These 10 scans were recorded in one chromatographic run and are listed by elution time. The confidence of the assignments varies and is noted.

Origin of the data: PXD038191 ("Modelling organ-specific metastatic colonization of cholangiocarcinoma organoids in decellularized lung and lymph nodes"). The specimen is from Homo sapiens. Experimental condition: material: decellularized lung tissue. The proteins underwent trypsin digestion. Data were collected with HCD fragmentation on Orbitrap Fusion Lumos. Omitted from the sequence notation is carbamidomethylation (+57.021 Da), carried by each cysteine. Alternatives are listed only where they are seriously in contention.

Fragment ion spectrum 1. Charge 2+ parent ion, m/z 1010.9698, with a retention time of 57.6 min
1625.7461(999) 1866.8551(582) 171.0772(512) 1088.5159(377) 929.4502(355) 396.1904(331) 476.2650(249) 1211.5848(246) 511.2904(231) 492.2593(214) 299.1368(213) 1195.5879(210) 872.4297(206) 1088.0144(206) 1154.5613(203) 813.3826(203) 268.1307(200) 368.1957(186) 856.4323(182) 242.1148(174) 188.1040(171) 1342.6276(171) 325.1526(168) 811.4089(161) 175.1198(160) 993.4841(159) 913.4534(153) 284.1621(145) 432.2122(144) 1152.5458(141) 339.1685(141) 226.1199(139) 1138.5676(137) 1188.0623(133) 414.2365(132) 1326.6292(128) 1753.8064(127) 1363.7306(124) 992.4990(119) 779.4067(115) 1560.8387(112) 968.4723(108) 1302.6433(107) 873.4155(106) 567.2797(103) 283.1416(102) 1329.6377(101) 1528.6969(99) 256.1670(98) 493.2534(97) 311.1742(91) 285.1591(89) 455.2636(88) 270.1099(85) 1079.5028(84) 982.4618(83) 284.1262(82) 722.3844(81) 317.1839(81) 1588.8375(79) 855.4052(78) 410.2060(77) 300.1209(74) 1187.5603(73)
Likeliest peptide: GPP(ox)GAPGEMGPQGPPGEP(ox)GFR
Certainty: 35%
Other contenders: GPP(ox)GAPGEMGPQGPP(ox)GEPGFR (prob. 30%)
The fragments leave the site open.
Matched peaks under the best match:
  175.1198 y1+
  226.1199 internal-GAP
  242.1148 internal-P(ox)GA
  268.1307 b3+
  283.1416 internal-GPQ
  284.1262 internal-PGE
  300.1209 internal-GEP(ox)
  325.1526 b4+
  339.1685 internal-PP(ox)GA
  368.1957 a5+
  396.1904 b5+
  492.2593 y4+
  813.3826 y16++
  855.4052 y8-NH3+
  872.4297 y8+
  929.4502 y9+
  982.4618 y20++
  1154.5613 y11+
  1211.5848 y12+
  1342.6276 y13+
  1528.6969 y15+
  1625.7461 y16+
  1753.8064 y18+
  1866.8551 y19+

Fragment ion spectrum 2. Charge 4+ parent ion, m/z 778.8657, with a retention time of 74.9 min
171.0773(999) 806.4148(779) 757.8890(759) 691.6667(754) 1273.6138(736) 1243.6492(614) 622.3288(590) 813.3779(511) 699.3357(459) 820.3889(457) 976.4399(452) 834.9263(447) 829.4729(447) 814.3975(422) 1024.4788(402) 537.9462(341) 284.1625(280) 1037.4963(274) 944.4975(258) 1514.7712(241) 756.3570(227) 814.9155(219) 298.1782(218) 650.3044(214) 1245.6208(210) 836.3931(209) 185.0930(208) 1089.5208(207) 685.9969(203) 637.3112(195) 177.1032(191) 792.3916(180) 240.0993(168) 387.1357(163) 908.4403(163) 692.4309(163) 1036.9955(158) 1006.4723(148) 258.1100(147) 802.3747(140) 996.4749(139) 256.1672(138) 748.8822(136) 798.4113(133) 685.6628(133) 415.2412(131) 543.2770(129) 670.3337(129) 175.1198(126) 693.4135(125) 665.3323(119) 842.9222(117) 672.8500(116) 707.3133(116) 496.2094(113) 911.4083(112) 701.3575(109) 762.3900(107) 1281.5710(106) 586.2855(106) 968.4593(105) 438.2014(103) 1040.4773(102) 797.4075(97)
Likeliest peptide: GFP(ox)GPP(ox)GP(ox)DGLP(ox)GSM(ox)GPP(ox)GTP(ox)SVDHGFLVTR
Certainty: 15%
Other contenders: GFP(ox)GP(ox)P(ox)GPDGLP(ox)GSM(ox)GPP(ox)GTP(ox)SVDHGFLVTR (prob. 15%)
The fragments leave the site open.
Matched peaks under the best match:
  175.1198 y1+
  177.1032 a2+
  240.0993 internal-P(ox)GS-H2O
  258.1100 internal-P(ox)GS
  284.1625 internal-GLP(ox)
  415.2412 y7++
  438.2014 internal-P(ox)GPP(ox)G
  496.2094 internal-PP(ox)GP(ox)D
  537.9462 y15+++
  622.3288 y11++
  672.8500 y12++
  691.6667 y20+++
  701.3575 y13++
  748.8822 y14-H2O++
  757.8890 y14++
  797.4075 y15-H2O++
  806.4148 y15++
  829.4729 y7+
  834.9263 y16++
  908.4403 y17++
  944.4975 y8+
  1036.9955 y20++
  1037.4963 y20++ M+1
  1040.4773 b11+
  1243.6492 y11+
  1514.7712 y14+

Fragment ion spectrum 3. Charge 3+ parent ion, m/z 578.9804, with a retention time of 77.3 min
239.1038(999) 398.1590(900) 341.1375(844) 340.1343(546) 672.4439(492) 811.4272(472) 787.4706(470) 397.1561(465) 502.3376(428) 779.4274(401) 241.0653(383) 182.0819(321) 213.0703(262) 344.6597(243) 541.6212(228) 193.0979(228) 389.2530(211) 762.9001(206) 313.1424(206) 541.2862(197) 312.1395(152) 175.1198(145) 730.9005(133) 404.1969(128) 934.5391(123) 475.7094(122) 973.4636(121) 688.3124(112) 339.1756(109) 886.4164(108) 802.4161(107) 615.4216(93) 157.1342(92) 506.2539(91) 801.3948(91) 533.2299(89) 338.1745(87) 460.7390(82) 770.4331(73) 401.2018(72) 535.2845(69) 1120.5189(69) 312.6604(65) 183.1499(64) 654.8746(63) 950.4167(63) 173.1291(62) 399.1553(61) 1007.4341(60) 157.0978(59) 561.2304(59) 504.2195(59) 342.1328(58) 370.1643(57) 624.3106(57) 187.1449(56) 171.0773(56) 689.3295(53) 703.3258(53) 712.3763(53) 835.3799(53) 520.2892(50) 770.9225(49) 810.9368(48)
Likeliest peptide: LPTRAM(ox)DFN(deam)GILTIR
Certainty: 99%
Matched peaks:
  175.1198 y1+
  183.1499 a2+
  389.2530 y3+
  401.2018 b7++
  502.3376 y4+
  541.2862 y14+++
  541.6212 y14+++ M+1
  615.4216 y5+
  672.4439 y6+
  688.3124 internal-PTRAM(ox)D
  712.3763 y12++
  730.9005 y13-CH4SO++
  762.9001 y13++
  779.4274 y14-CH4SO++
  787.4706 y7+
  801.3948 b7+
  802.4161 y14-H2O++
  811.4272 y14++
  934.5391 y8+
  1120.5189 b10+

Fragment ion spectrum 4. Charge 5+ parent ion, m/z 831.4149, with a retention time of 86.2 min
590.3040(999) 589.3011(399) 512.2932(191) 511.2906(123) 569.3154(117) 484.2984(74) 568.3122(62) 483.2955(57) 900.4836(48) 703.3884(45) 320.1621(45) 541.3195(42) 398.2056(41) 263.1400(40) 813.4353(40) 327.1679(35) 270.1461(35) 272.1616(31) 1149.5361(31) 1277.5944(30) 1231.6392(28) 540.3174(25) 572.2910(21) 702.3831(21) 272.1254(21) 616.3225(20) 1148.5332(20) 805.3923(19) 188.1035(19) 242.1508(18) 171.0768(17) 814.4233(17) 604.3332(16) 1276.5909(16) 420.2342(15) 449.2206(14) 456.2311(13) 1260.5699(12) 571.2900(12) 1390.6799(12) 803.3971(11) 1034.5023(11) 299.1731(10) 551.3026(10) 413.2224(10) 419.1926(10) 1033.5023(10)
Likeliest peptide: GDVFVPM(diox)ESRPDVVLQGNQMSITFLEPAYPTPGHVHR
Certainty: 20%
Other contenders: GDVFVPMESRPDVVLQGNQM(diox)SITFLEPAYPTPGHVHR (prob. 15%)
The fragments leave the site open.
Matched peaks under the best match:
  272.1254 b3+
  419.1926 b4+
  616.3225 y11++
  702.3831 y6+
  900.4836 y8+
  1231.6392 y11+

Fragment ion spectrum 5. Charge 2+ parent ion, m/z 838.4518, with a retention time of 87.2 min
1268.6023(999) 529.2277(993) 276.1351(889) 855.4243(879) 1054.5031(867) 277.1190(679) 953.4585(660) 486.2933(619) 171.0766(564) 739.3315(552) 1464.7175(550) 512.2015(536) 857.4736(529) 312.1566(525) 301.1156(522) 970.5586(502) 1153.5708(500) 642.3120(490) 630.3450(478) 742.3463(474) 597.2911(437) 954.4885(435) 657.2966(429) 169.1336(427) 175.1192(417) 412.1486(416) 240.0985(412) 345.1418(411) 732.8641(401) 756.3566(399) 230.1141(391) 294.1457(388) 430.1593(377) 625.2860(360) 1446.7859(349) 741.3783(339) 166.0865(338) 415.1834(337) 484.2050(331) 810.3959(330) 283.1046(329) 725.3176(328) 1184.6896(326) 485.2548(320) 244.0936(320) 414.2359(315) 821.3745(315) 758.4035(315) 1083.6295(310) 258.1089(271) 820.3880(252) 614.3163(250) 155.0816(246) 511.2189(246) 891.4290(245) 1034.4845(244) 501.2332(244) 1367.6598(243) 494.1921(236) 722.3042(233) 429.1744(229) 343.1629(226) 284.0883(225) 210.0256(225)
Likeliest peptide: TQN(deam)FTLLVQGSPELK
Certainty: 90%
Matched peaks:
  230.1141 b2+
  345.1418 b3+
  486.2933 y4+
  630.3450 y6+
  741.3783 y7-NH3+
  758.4035 y7+
  857.4736 y8+
  970.5586 y9+
  1184.6896 y11+
  1446.7859 y13+

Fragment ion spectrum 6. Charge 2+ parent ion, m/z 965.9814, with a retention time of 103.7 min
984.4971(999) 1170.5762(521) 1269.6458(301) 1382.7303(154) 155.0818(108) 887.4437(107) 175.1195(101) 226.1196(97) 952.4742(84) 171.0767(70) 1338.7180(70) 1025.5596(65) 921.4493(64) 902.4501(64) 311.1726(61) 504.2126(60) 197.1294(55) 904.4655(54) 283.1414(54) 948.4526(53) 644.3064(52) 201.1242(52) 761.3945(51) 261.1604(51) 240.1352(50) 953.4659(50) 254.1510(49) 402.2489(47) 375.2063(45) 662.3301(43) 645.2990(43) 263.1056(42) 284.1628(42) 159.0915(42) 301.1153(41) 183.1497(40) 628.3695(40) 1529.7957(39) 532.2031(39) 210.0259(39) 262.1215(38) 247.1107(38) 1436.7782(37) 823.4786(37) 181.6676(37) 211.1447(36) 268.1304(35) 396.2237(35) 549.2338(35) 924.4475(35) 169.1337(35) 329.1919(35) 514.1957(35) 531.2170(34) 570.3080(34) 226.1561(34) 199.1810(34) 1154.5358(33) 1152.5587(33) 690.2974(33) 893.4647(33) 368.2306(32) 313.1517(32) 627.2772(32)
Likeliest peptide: TN(deam)ANFLVWPPCVEVQR
Certainty: 80%
Other contenders: TNAN(deam)FLVWPPCVEVQR (prob. 15%)
The fragments leave the site open.
Matched peaks under the best match:
  159.0915 Imm-W
  175.1195 y1+
  261.1604 internal-FL
  262.1215 internal-NF
  301.1153 internal-N(deam)AN
  375.2063 internal-NFL
  402.2489 y3+
  531.2170 b5-H2O+
  532.2031 b5-NH3+
  549.2338 b5+
  644.3064 b6-H2O+
  887.4437 y7+
  984.4971 y8+
  1152.5587 y9-H2O+
  1170.5762 y9+
  1269.6458 y10+
  1382.7303 y11+
  1529.7957 y12+

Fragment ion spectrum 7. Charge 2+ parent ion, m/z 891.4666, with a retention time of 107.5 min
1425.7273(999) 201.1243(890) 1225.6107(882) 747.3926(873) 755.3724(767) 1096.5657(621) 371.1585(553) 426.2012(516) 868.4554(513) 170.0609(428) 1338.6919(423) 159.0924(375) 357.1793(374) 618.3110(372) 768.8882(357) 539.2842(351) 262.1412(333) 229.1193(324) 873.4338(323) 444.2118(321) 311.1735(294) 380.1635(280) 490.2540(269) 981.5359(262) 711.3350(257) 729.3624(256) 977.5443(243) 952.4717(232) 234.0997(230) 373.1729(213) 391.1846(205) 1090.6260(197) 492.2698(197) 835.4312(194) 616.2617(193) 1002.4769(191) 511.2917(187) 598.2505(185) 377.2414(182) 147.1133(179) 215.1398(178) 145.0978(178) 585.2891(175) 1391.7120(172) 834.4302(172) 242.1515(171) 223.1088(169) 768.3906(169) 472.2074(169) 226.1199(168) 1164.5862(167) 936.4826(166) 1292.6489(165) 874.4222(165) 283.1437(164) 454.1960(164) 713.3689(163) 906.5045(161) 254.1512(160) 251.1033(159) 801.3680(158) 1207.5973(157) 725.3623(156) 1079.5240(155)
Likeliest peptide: DLQSLEDILHQVEN(deam)K
Certainty: 90%
Matched peaks:
  147.1133 y1+
  201.1243 a2+
  229.1193 b2+
  242.1515 internal-LQ
  262.1412 y2+
  357.1793 b3+
  373.1729 y3-H2O+
  391.1846 y3+
  426.2012 b4-H2O+
  444.2118 b4+
  472.2074 internal-QVEN(deam)
  490.2540 y4+
  539.2842 b5-H2O+
  618.3110 y5+
  713.3689 y12++
  755.3724 y6+
  768.3906 y13-H2O++
  768.8882 y13-NH3++
  801.3680 b7+
  868.4554 y7+
  981.5359 y8+
  1096.5657 y9+
  1164.5862 b10+
  1207.5973 y10-H2O+
  1225.6107 y10+
  1292.6489 b11+
  1338.6919 y11+
  1391.7120 b12+
  1425.7273 y12+

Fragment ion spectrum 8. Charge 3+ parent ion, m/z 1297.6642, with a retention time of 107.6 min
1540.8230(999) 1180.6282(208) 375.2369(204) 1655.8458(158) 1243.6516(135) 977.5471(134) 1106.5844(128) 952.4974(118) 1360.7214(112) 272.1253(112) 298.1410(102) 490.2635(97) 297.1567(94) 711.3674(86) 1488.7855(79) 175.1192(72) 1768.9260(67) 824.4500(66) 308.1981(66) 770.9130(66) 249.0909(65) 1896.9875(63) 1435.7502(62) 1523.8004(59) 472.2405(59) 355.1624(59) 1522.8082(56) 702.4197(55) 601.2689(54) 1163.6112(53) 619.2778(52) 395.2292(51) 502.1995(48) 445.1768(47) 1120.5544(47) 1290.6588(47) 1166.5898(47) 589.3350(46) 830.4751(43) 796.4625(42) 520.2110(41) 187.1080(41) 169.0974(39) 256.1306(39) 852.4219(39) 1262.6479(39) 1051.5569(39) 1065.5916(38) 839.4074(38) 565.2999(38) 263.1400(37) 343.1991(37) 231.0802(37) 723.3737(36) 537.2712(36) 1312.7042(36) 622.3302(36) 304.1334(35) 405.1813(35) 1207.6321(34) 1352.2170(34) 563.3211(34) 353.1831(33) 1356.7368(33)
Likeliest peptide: GVN(deam)VTM(ox)PAQPGTPPLSSTQLQIDPSLHEFQLVDLSR with an M+1 precursor
Certainty: 90%
Matched peaks:
  169.0974 internal-PA
  175.1192 y1+
  231.0802 internal-TM(ox)-H2O
  249.0909 internal-TM(ox)
  256.1306 internal-PGT
  272.1253 b3+
  297.1567 internal-PAQ
  308.1981 internal-PPL
  343.1991 y6-NH3++
  353.1831 b4-H2O+
  375.2369 y3+
  395.2292 internal-PPLS
  405.1813 internal-EFQ
  472.2405 b5+
  490.2635 y4+
  563.3211 internal-PGTPPL
  589.3350 y5+
  601.2689 b6-H2O+
  619.2778 b6+
  622.3302 y10++
  702.4197 y6+
  723.3737 b8-CH4SO+
  770.9130 y13++
  830.4751 y7+
  977.5471 y8+
  1106.5844 y9+
  1163.6112 y20++
  1243.6516 y10+
  1352.2170 y24-NH3++
  1356.7368 y11+
  1360.7214 y24++
  1522.8082 y13-H2O+
  1523.8004 y13-NH3+
  1540.8230 y13+
  1655.8458 y14+
  1768.9260 y15+
  1896.9875 y16+

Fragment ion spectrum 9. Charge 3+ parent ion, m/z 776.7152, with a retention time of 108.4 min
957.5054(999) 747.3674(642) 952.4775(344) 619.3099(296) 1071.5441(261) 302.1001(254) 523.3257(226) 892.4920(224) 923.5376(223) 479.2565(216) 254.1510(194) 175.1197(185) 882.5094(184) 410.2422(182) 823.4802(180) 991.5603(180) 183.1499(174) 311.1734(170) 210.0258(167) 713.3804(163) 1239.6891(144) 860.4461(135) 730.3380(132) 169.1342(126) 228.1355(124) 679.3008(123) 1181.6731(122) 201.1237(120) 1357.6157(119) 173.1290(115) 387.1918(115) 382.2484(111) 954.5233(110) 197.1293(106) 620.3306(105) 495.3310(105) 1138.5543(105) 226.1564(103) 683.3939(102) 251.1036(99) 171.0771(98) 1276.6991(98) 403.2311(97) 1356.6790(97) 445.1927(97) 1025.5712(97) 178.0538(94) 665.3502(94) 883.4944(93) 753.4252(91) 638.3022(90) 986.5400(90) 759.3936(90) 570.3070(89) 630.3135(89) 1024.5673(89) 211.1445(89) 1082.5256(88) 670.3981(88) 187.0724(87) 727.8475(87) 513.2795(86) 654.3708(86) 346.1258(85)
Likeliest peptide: AN(deam)DITDEVLDGLNPIQTDVER
Certainty: 95%
Matched peaks:
  175.1197 y1+
  187.0724 b2+
  302.1001 b3+
  346.1258 internal-TDE
  403.2311 y3+
  445.1927 internal-N(deam)DIT
  479.2565 y8++
  619.3099 y5+
  730.3380 y6-NH3+
  747.3674 y6+
  860.4461 y7+
  957.5054 y8+
  1071.5441 y9+
  1356.6790 y12+

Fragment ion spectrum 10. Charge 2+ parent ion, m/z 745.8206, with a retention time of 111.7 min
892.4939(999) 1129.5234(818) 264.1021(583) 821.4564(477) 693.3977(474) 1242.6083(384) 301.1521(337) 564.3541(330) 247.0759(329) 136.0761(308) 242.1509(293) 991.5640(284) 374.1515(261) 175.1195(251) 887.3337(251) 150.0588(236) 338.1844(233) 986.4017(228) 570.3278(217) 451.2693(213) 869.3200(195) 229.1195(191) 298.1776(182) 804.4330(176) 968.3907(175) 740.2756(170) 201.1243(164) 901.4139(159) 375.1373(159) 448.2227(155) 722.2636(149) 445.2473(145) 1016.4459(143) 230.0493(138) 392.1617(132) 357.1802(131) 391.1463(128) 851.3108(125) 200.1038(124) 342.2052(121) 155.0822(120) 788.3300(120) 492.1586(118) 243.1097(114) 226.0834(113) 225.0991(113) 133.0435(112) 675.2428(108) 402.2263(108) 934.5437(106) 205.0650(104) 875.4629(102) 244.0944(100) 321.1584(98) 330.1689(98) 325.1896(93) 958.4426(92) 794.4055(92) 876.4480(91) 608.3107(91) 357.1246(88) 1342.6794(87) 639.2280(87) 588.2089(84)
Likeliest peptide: EGYCFTEVLQNM
Certainty: 90%
Matched peaks:
  133.0435 Imm-C(cam)
  136.0761 Imm-Y
  150.0588 y1+
  247.0759 y2-NH3+
  264.1021 y2+
  330.1689 internal-TEV
  342.2052 internal-EVL
  374.1515 y3-H2O+
  375.1373 y3-NH3+
  392.1617 y3+
  492.1586 b4-H2O+
  639.2280 b5-H2O+
  740.2756 b6-H2O+
  869.3200 b7-H2O+
  887.3337 b7+
  968.3907 b8-H2O+
  986.4017 b8+